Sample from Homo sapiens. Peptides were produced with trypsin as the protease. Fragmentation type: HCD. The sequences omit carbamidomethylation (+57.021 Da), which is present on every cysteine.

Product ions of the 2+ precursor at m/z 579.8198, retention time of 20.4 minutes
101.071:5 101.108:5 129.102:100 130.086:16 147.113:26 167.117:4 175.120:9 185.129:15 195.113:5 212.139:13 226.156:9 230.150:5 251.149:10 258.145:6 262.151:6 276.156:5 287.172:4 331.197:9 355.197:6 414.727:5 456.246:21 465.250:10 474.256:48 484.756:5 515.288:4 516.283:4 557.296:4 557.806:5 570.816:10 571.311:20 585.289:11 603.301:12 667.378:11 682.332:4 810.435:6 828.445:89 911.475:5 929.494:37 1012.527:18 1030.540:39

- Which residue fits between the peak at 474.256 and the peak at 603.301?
  The residue matching the gap of 129.045 is glutamate (E), residue mass 129.043.

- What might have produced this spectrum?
  KTTPKEPTEK
Assignment confidence: confident, 99%
Other contenders: none found

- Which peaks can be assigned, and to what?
  - a1, 101.108
- y1-18, 129.102
- y1-17, 130.086
- y1, 147.113
- b2-18, 212.139
- int PK, 226.156
- b2, 230.150
- y2-18, 258.145
- y2, 276.156
- b3, 331.197
- int PKE, 355.197
- y7^2, 414.727
- y4-18, 456.246
- y8^2, 465.250
- y4, 474.256
- precursor-18^2, 570.816
- precursor-17^2, 571.311
- y5-18, 585.289
- y5, 603.301
- b6-18, 667.378
- y7-18, 810.435
- y7, 828.445
- y8-18, 911.475
- y8, 929.494
- b9, 1012.527
- y9, 1030.540